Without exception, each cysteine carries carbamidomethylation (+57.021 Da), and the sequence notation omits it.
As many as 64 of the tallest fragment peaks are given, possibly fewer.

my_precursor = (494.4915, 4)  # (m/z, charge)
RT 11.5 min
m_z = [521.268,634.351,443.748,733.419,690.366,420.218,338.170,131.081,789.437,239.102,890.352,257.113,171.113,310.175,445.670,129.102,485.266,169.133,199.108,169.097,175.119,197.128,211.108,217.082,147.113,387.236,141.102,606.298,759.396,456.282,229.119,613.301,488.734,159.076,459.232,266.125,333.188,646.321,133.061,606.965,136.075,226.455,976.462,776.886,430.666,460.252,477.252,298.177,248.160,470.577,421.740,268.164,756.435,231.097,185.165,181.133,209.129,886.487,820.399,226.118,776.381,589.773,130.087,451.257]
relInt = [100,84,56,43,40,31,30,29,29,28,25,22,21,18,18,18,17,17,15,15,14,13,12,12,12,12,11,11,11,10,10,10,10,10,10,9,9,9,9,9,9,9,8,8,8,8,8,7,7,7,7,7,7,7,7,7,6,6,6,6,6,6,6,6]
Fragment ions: 131.081: a2, 175.119: y1, 606.298: y16^3, 613.301: y5, 488.734: y8^2, 159.076: b2, 646.321: y11^2, 136.075: immonium Y, 976.462: y8, 776.886: y13^2 isotope, 776.381: y13^2, 589.773: y10^2
Candidates, best first:
1. SAGAHPYLTTPEHTEHAR, good, 90%
PTMs: none; Monoisotopic mass: 1973.9344 Da; Share of listed intensity explained: 13%; Neutral mass: 1973.937 Da

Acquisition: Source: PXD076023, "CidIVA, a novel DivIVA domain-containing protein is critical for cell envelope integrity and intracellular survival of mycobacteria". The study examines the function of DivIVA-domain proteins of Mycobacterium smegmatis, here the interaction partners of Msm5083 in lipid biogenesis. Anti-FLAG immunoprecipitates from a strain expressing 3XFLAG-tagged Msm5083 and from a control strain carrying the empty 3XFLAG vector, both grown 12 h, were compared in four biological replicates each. The sample: organism: Mycobacterium smegmatis; material: cell lysate immunoprecipitate; treatment: anti-FLAG pull-down; time: 12 h growth. enzyme=trypsin. For these measurements the instrument was orbitrap and fragmentation was done by HCD.